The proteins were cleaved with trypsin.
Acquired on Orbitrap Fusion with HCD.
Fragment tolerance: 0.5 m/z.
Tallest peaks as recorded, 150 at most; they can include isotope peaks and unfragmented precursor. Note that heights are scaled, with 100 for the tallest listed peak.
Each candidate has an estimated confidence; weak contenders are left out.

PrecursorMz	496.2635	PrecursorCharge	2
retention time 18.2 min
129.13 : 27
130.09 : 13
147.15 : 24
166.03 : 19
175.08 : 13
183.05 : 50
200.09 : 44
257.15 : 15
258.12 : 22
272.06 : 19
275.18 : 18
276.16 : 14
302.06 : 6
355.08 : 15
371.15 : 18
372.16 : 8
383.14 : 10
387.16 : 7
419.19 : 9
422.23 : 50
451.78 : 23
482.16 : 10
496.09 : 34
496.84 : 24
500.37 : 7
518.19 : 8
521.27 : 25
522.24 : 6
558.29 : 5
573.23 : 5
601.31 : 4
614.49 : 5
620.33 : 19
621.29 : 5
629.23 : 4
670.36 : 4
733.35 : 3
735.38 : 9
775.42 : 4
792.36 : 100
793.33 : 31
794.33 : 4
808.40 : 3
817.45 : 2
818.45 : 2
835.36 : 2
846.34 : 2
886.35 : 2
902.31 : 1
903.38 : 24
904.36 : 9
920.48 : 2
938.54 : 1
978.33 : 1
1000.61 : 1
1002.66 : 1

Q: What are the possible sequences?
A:
  AQGDVVFQK 99%

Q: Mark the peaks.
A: 147.15 (y1); 275.18 (y2); 422.23 (y3); 521.27 (y4); 620.33 (y5); 735.38 (y6); 792.36 (y7); 200.09 (b2); 257.15 (b3); 372.16 (b4); 129.13 (y1-H2O); 258.12 (y2-NH3); 775.42 (y7-NH3); 903.38 (y8-NH3); 451.78 (y8-H2O(2+)); 183.05 (b2-NH3); 355.08 (b4-NH3); 522.24 (y4 13C); 621.29 (y5 13C); 793.33 (y7 13C); 904.36 (y8-NH3 13C)

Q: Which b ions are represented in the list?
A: b2, b3 and b4.